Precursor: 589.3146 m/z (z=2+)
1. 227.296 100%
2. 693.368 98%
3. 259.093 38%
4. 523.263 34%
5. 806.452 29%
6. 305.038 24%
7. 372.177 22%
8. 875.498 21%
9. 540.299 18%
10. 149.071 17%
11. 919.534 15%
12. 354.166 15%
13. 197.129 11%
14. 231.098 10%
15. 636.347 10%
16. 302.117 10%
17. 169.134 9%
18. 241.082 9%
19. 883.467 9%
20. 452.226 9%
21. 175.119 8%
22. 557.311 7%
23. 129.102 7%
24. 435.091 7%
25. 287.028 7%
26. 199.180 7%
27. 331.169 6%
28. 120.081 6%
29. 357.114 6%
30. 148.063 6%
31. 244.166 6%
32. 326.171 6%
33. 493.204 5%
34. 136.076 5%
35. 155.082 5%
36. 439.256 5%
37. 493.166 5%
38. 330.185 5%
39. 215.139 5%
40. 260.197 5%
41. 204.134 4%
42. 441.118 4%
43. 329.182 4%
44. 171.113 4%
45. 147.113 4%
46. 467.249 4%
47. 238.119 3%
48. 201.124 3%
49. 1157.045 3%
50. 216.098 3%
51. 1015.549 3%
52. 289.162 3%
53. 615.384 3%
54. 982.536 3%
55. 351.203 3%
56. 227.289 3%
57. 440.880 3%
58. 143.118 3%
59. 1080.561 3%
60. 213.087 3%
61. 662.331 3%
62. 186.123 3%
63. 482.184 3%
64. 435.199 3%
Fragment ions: {"y1 +R": 175.119, "y2 +N": 289.162, "y3 +Y": 452.226, "y4 +A": 523.263, "y5 +I": 636.347, "y6 +G": 693.368, "y7 +I": 806.452, "y8 +L": 919.534, "b2 +EE": 259.093, "b3 +L": 372.177, "y3-NH3": 435.199, "b2-H2O": 241.082, "b3-H2O": 354.166, "b4-H2O": 467.249, "a2": 231.098, "internal IG-CO": 143.118, "internal IG": 171.113, "immonium Y": 136.076}
Sequence: EELIGIAYNR, probability 0.99
Mods: none
Monoisotopic mass: 1176.6139 Da
Share of listed intensity explained: 45%
Protein match: Fermitin family homolog 2 (FERMT2, Q96AC1)
Position in protein: 583-592
Taxon: Homo sapiens
Neutral mass: 1176.615 Da
Stretches of unproven order: none

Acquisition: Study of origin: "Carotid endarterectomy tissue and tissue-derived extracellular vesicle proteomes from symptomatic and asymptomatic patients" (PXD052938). The sample analysed here came from Homo sapiens. Carotid endarterectomy specimens from symptomatic and asymptomatic patients were dissected into the maximally diseased plaque zone and adjacent marginal zones. Extracellular vesicles were isolated from each region and profiled by label-free proteomics alongside a subset of intact tissues. The aim is to see how the plaque vesicle proteome differs by symptom status and tissue region. Peptides were produced with trypsin as the protease. Instrument and fragmentation method: Orbitrap Exploris 480, HCD.